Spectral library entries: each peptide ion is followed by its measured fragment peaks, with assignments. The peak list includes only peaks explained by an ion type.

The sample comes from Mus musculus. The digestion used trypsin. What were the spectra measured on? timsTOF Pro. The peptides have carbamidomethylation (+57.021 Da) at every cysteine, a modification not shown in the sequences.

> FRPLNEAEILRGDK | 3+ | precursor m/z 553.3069
m/z: 287.1510 | I: 5 [b2-17]
m/z: 304.1760 | I: 4 [b2]
m/z: 319.1650 | I: 1 [y3]
m/z: 325.1860 | I: 2 [PLN internal]
m/z: 383.2150 | I: 1 [b3-18]
m/z: 406.2080 | I: 1 [b7-17(2+)]
m/z: 442.2430 | I: 2 [LRGD internal]
m/z: 454.2330 | I: 2 [PLNE internal]
m/z: 457.2490 | I: 1 [y4-18]
m/z: 475.2620 | I: 3 [y4]
m/z: 479.2430 | I: 1 [b8(2+)]
m/z: 506.7750 | I: 1 [y9-18(2+)]
m/z: 514.3140 | I: 11 [b4]
m/z: 570.3350 | I: 2 [y5-18]
m/z: 571.3200 | I: 5 [y5-17]
m/z: 572.8010 | I: 2 [y10(2+)]
m/z: 588.3460 | I: 24 [y5]
m/z: 600.3590 | I: 4 [a5]
m/z: 628.3560 | I: 35 [b5]
m/z: 683.4140 | I: 3 [y6-18]
m/z: 701.4290 | I: 31 [y6]
m/z: 729.4020 | I: 12 [a6]
m/z: 740.3760 | I: 1 [b6-17]
m/z: 757.3980 | I: 40 [b6]
m/z: 800.4450 | I: 5 [a7]
m/z: 811.4120 | I: 2 [b7-17]
m/z: 812.4550 | I: 13 [y7-18]
m/z: 828.4370 | I: 15 [b7]
m/z: 830.4710 | I: 44 [y7]
m/z: 883.4910 | I: 3 [y8-18]
m/z: 901.5090 | I: 21 [y8]
m/z: 929.4860 | I: 3 [a8]
m/z: 940.4460 | I: 2 [b8-17]
m/z: 957.4790 | I: 15 [b8]
m/z: 1012.5470 | I: 1 [y9-18]
m/z: 1030.5500 | I: 5 [y9]
m/z: 1339.7500 | I: 3 [b11]
m/z: 1354.7400 | I: 7 [y12]
m/z: 1511.7930 | I: 20 [b13]
m/z: 1657.9030 | I: 100 [precursor]
Conf.: very high